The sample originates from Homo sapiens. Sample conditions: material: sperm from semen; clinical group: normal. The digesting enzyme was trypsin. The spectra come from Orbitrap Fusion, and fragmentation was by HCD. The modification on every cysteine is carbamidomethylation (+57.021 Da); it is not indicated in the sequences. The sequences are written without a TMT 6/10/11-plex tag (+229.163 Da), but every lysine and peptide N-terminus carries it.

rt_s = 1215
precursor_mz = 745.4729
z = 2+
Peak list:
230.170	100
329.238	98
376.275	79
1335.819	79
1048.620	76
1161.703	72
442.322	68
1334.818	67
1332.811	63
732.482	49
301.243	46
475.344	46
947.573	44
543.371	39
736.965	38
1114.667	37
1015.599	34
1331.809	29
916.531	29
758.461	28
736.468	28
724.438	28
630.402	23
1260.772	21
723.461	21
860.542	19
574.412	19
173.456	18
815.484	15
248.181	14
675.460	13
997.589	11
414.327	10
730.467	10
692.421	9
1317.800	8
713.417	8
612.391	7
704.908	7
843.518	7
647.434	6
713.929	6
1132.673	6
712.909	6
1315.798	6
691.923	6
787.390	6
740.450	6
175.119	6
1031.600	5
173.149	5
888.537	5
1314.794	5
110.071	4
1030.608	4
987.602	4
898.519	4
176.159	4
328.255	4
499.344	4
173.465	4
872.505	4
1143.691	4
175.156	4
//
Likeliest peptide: VITSQGTVVK
Conf.: 99%
Modified residues: only the fixed ones
Elemental formula: C61[13C]8H122N14[15N]2O19
Calculated mass: 1488.9281 Da
Precursor error: +2.1 ppm
Backbone bonds with an ion: 9 of 9
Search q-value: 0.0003
From protein: Sperm-associated antigen 17 (SPAG17, Q6Q759)
Protein's organism: Homo sapiens
Stretches of unproven order: none
Peak assignments: 230.17 (intact tag), 301.24 (a(1)), 329.24 (b(1)), 376.28 (y(1)), 414.33 (a(2)), 442.32 (b(2)), 475.34 (y(2)), 543.37 (b(3)), 574.41 (y(3)), 612.39 (b(4)-H2O), 630.40 (b(4)), 675.46 (y(4)), 730.47 (a(5)), 732.48 (y(5)), 736.47 (precursor-H2O^2), 736.97 (precursor-NH3^2), 740.45 (b(5)-H2O), 758.46 (b(5)), 815.48 (b(6)), 843.52 (y(6)-NH3), 860.54 (y(6)), 888.54 (a(7)), 898.52 (b(7)-H2O), 916.53 (b(7)), 947.57 (y(7)), 987.60 (a(8)), 997.59 (b(8)-H2O), 1015.60 (b(8)), 1030.61 (y(8)-H2O), 1031.60 (y(8)-NH3), 1048.62 (y(8)), 1114.67 (b(9)), 1143.69 (y(9)-H2O), 1161.70 (y(9))